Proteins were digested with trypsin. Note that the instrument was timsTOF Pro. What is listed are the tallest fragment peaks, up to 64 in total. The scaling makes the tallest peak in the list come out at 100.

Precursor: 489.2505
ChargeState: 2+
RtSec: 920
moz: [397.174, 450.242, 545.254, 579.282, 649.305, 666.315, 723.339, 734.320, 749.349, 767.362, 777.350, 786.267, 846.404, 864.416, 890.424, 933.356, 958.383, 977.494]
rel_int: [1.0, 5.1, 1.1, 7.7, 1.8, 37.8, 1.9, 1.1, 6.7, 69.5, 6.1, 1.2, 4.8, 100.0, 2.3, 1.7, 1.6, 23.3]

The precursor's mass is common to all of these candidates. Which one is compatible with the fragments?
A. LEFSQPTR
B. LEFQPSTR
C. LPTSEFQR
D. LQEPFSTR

Select C (LPTSEFQR).

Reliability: very strong
Ions assigned:
450.242  y3
579.282  y4
666.315  y5
767.362  y6
864.416  y7
749.349  y6-H2O
846.404  y7-H2O
977.494  parent